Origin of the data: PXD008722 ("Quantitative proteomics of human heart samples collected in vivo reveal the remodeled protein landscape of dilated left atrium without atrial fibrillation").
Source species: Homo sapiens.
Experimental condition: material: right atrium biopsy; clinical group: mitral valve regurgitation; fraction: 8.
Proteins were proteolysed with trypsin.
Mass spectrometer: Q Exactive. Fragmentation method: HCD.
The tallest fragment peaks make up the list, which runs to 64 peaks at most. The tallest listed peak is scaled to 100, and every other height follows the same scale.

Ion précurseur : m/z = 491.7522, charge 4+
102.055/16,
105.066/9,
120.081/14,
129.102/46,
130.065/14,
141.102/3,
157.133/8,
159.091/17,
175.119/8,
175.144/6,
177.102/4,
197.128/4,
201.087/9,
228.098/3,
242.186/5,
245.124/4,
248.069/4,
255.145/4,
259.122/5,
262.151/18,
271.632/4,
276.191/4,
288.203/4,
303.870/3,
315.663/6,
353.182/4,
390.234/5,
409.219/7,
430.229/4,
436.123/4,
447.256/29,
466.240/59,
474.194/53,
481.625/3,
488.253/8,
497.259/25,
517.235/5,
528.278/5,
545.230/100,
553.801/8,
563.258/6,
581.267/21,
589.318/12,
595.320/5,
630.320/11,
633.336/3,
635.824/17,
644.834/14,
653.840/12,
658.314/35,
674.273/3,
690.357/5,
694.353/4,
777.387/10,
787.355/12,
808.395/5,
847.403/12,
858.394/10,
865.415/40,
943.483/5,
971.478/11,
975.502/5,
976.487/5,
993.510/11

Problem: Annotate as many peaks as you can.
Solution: y1+ +R 175.12, y2+ +S 262.15, y3+ +F 409.22, y4+ +G 466.24, y5+ +D 581.27, y6+ +L 694.35, y7+ +N 808.40, y8+ +G 865.42, y9+ +K 993.51, y9++ 497.26, y10++ +I 553.80, y11++ +A 589.32, y12++ +E 653.84, b4+ 474.19, b5+ +A 545.23, b6+ +L 658.31, b7+ +E 787.36, b8+ +A 858.39, b9+ +I 971.48, b12++ +KGN 635.82, y2-NH3+ 245.12, y5-H2O+ 563.26, y8-H2O+ 847.40, y9-H2O+ 975.50, y9-NH3+ 976.49, y9-H2O++ 488.25, y12-H2O++ 644.83, a5+ 517.24, a6+ 630.32, a9+ 943.48, internal EA 201.09, internal IK 242.19, immonium E 102.06, immonium F 120.08

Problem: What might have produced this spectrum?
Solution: SRDDALEAIKGNLDGFSR
Match probability: 0.99

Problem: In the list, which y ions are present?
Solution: y1, y2, y3, y4, y5, y6, y7, y8, y9, y10, y11 and y12.

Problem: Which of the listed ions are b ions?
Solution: b4, b5, b6, b7, b8, b9 and b12.